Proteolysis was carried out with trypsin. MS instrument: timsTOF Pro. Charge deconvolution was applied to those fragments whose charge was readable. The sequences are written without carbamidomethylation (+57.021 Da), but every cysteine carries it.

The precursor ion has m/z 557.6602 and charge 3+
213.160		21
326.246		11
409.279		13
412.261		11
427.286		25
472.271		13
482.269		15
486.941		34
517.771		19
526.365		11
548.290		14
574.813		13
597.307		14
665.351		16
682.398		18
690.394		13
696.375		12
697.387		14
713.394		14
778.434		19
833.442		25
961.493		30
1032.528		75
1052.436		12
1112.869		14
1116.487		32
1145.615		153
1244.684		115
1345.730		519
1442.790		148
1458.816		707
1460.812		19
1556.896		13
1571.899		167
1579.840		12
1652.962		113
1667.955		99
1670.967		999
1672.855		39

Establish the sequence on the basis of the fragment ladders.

Given a precursor m/z of 557.6602 and a charge of 3+, the neutral mass equals 1669.959 Da.

y ladder, read from the C-terminal end, beginning with water plus a proton (19.018):
y? 597.307: +578.289 = a gap, not read here
y? 696.375: +99.068 = V
y? 833.442: +137.067 = H
y? 961.493: +128.051 = Q
y? 1032.528: +71.035 = A
y? 1145.615: +113.087 = L/I
y? 1244.684: +99.069 = V
y? 1345.730: +101.046 = T
y? 1458.816: +113.086 = L/I
y? 1571.899: +113.083 = L/I
From the last y ion to the whole peptide (MH+): 99.07 = V

b ions in order from the N-terminus, measured from a proton (1.007):
b2 213.160: +212.153 = tentatively L/I + V, order unknown
b3 326.246: +113.086 = L/I
b4 427.286: +101.040 = T
b5 526.365: +99.079 = V

Combined: VLLTVLAQHV[gap 578.289]. These steps give only the mass of each gap. I and L are not distinguished.

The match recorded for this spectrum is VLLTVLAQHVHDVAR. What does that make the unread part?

HDVAR weighs 578.292, for the gap of 578.289.
Total: 1669.963 Da calculated, 1669.959 Da from the precursor.

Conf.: very high, 99%
Fragment ions:
1670.97: prec
1458.82: y13
1345.73: y12
1571.90: y14
1145.62: y10
1244.68: y11
1032.53: y9
486.94: y13^3
961.49: y8
427.29: b4
833.44: y7
213.16: b2
597.31: y5
409.28: b4-18
696.38: y6
326.25: b3
526.37: b5